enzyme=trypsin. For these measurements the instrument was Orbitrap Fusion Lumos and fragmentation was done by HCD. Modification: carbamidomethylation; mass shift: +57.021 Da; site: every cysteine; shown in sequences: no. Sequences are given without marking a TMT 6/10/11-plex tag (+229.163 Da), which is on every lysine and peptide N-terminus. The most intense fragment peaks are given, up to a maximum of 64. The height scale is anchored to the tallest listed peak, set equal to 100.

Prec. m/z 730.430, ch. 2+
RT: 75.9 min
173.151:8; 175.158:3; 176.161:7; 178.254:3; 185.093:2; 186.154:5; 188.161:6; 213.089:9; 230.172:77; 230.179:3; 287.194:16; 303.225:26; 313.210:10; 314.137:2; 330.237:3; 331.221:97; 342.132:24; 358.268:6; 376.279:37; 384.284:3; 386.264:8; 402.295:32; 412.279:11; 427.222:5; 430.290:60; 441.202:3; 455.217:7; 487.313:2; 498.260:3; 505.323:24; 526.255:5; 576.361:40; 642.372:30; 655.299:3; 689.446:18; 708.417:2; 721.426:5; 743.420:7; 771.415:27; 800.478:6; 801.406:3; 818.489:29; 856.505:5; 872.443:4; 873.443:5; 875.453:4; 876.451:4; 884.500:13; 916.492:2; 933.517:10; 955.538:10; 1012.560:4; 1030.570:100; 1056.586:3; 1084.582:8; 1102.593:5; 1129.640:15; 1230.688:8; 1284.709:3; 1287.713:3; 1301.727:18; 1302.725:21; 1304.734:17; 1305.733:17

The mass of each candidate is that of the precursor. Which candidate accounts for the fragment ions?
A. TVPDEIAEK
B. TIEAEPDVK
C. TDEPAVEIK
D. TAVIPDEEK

Candidate A: TVPDEIAEK. Matching the b and y ions to the spectrum gives 15 for A, 4 for B, 4 for C and 6 for D.

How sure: 99%
Fragment annotation: 185.093 int PD-CO | 213.089 int PD | 230.172 cleaved tag | 303.225 a1 | 331.221 b1 | 342.132 int PDE | 358.268 y1-H2O | 376.279 y1 | 402.295 a2 | 412.279 b2-H2O | 430.290 b2 | 441.202 int VPDE | 455.217 int PDEI | 487.313 y2-H2O | 505.323 y2 | 526.255 int PDEIA | 576.361 y3 | 642.372 b4 | 655.299 int PDEIAE | 689.446 y4 | 721.426 precursor-H2O++ | 743.420 a5 | 771.415 b5 | 800.478 y5-H2O | 818.489 y5 | 856.505 a6 | 884.500 b6 | 916.492 y6-NH3 | 933.517 y6 | 955.538 b7 | 1012.560 y7-H2O | 1030.570 y7 | 1056.586 a8 | 1084.582 b8 | 1129.640 y8